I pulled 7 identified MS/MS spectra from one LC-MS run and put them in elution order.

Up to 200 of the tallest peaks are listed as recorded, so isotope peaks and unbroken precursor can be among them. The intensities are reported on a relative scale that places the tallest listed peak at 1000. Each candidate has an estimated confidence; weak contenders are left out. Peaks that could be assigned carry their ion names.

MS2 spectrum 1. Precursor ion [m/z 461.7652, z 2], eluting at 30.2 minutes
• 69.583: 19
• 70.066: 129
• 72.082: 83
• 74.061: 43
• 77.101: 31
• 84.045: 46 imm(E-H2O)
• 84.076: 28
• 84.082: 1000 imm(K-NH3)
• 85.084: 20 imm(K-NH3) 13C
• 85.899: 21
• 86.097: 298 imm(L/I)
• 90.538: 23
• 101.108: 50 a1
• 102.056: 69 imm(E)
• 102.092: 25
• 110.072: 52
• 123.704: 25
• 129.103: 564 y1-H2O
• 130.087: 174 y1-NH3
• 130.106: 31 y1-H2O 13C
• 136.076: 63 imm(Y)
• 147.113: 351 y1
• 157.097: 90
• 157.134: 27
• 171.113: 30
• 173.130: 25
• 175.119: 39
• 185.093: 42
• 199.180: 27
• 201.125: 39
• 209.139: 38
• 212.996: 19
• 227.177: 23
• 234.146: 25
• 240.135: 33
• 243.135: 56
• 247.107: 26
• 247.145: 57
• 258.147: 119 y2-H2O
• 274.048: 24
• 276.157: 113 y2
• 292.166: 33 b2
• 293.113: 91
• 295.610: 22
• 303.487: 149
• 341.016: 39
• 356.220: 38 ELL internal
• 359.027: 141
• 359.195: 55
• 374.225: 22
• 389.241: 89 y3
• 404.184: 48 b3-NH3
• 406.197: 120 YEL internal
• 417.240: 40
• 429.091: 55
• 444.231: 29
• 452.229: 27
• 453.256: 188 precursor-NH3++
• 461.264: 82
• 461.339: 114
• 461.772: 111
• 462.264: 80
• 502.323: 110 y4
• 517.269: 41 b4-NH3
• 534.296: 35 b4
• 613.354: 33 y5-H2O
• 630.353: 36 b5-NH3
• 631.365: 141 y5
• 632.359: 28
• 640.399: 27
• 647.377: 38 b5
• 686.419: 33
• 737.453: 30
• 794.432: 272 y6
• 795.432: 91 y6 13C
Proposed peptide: KYELLEK
Estimated confidence: high, 99%
Next best: nothing close
Modified residues: none
Chemical formula: C43H71N9O13
Source protein: Protein HGH1 homolog (CG6073, Q9VBG6)
Measured neutral mass: 921.516 Da
Residues whose order the peaks leave open: none

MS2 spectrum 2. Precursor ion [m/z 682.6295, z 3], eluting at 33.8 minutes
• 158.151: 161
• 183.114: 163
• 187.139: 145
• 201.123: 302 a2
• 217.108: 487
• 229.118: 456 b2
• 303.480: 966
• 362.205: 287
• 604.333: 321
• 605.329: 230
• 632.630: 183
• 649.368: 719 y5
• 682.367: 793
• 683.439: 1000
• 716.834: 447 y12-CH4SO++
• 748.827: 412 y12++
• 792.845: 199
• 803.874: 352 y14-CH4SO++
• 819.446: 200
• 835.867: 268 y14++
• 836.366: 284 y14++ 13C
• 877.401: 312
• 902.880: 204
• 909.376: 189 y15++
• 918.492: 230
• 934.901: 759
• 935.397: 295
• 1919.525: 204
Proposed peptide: IDM[+15.9949]SSPNGC[+58.0055]M[+15.9949]RDPTIYR
Estimated confidence: fairly high, 90%
Next best: nothing close
Source protein: Bifunctional glutamate/proline--tRNA ligase (GluProRS, P28668)
Measured neutral mass: 2044.867 Da

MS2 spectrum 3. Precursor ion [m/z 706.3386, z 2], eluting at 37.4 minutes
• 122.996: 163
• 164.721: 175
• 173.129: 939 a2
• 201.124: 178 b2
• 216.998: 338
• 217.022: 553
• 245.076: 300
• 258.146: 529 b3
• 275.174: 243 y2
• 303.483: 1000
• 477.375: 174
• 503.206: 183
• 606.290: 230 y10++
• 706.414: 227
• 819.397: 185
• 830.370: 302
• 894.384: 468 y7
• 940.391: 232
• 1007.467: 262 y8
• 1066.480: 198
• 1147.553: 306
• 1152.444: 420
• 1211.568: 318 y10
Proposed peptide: SIGFIGHYM[+15.9949]DQK
Estimated confidence: fairly high, 90%
Next best: nothing close
Modified residues: oxidation on M9
Chemical formula: C63H94N16O19S
Measured neutral mass: 1410.663 Da
Residues whose order the peaks leave open: S1-I2, G6-D10, Q11-K12

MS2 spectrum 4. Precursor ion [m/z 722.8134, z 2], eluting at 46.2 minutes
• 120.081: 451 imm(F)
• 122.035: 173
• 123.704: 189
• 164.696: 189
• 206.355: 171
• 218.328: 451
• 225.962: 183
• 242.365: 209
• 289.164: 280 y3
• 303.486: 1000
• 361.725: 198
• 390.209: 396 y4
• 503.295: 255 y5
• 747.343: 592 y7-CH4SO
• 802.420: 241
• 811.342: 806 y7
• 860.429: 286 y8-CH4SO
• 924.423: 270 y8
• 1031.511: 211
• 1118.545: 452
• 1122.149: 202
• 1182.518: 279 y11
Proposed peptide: FDSGNLC[+58.0055]M[+15.9949]ITGGR
Estimated confidence: fairly high, 90%
Next best: nothing close
Source protein: Small ribosomal subunit protein eS4 (RpS4, P41042)
Measured neutral mass: 1443.612 Da

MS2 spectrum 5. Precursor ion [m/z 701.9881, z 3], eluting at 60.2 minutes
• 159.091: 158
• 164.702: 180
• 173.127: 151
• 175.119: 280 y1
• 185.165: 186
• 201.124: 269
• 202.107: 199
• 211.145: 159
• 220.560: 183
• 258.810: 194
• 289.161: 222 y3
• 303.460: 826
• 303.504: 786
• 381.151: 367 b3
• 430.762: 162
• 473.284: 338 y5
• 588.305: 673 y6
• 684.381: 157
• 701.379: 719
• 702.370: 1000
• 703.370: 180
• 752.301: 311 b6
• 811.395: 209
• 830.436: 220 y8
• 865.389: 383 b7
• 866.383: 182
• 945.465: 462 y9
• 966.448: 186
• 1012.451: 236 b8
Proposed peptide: DHQPC[+58.0055]IIFM[+15.9949]DEIDAIGGR
Estimated confidence: fairly high, 90%
Next best: nothing close
Measured neutral mass: 2102.942 Da

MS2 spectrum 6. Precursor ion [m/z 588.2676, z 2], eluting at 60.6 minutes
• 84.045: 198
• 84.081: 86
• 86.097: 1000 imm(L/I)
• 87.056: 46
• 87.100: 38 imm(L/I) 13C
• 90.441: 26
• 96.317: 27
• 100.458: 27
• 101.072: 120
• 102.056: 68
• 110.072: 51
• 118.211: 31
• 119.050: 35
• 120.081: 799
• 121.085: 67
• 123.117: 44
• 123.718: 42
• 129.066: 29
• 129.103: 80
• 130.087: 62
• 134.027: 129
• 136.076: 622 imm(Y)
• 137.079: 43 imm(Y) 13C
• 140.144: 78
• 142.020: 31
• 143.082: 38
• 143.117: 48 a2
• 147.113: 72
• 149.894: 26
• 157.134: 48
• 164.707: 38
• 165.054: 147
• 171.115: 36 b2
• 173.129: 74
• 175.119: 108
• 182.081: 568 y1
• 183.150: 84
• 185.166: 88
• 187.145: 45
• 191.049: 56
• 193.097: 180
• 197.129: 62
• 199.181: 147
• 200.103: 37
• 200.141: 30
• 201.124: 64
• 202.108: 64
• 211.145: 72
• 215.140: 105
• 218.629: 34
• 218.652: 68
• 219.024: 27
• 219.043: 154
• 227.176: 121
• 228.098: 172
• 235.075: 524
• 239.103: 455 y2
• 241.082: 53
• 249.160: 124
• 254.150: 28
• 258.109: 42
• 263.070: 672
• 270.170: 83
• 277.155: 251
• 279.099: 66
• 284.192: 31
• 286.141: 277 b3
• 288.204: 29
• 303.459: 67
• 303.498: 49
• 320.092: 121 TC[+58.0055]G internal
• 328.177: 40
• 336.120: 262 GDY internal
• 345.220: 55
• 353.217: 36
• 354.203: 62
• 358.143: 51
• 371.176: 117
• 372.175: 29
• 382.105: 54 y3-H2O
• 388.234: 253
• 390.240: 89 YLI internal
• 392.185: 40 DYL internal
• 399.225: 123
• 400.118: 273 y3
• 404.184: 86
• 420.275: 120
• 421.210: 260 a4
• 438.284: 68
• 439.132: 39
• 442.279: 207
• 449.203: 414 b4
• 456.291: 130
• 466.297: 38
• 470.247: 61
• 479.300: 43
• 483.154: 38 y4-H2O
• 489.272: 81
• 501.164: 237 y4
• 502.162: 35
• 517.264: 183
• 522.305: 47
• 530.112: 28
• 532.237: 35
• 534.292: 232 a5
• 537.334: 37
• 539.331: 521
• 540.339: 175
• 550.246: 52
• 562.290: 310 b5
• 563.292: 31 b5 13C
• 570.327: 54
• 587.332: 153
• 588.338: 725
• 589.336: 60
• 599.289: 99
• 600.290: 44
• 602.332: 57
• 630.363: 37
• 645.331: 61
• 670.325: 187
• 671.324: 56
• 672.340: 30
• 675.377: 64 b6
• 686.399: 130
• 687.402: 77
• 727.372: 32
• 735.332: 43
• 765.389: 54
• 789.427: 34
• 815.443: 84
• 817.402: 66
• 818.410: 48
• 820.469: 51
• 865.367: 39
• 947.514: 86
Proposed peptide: LGDYLITC[+58.0055]GY
Estimated confidence: fairly high, 90%
Next best: nothing close
Source protein: Profilin (chic, P25843)
Measured neutral mass: 1174.521 Da

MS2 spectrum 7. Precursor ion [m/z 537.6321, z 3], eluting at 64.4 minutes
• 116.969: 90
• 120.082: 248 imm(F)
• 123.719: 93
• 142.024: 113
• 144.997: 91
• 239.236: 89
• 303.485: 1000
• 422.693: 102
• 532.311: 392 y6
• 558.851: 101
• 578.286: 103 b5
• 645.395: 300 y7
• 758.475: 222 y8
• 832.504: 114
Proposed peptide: FTSELFQLLSAGGLK
Estimated confidence: fairly high, 90%
Next best: nothing close
Modified residues: none
Chemical formula: C75H119N17O22
Source protein: SD11922p (Spn55B, Q7JV69)
Measured neutral mass: 1609.874 Da
Residues whose order the peaks leave open: F1-L5, F6-Q7, S10-K15

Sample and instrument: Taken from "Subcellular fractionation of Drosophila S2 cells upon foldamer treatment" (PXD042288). Sample from Drosophila melanogaster. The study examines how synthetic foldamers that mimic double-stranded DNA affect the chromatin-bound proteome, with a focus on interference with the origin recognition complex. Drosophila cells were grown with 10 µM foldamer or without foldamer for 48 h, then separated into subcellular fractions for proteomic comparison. Cells were separated with a subcellular protein fractionation kit with an adapted MNase step, then digested by iST with SP3. Peptides were run on nanoLC C18 with a 50-min gradient and DDA on a Q Exactive HF or Orbitrap Exploris 480. Protease used: trypsin. MS/MS on Q Exactive HF, fragmentation by HCD.